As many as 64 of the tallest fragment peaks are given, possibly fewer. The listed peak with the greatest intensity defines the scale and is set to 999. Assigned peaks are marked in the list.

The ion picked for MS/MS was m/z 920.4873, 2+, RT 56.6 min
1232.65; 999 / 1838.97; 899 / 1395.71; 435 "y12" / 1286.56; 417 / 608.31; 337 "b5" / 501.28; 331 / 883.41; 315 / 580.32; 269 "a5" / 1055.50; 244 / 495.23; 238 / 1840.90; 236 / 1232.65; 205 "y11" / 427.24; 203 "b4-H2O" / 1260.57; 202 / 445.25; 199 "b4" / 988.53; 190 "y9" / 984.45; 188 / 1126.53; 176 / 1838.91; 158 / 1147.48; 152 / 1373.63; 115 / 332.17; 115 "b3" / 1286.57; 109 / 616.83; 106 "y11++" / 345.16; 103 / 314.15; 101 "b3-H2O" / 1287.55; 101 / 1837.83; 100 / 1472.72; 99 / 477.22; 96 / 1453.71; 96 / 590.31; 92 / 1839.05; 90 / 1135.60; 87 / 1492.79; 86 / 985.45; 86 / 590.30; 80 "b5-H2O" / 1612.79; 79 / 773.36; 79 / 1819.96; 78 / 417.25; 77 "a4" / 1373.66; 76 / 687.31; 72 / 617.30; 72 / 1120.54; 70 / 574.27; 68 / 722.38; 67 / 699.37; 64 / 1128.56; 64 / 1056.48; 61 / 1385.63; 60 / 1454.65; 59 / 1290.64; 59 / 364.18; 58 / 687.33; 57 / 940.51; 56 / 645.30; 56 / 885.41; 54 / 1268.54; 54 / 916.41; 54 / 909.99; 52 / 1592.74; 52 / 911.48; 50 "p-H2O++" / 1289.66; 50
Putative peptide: MISLYPFPSVENITTK, probability 90%
Monoisotopic mass: 1838.9488 Da
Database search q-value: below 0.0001
Measured neutral mass: 1838.960 Da

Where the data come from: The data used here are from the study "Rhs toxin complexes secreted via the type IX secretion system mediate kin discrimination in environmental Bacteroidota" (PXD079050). Sample organism: Chryseobacterium nematophagum. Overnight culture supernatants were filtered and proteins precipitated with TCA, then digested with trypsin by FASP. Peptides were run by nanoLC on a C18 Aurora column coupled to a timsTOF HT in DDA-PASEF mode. Conditions of this sample: material: culture supernatant (secreted proteins); time: overnight culture; extract: TCA precipitation. Proteins were subjected to digestion with trypsin. Source instrument: timsTOF HT.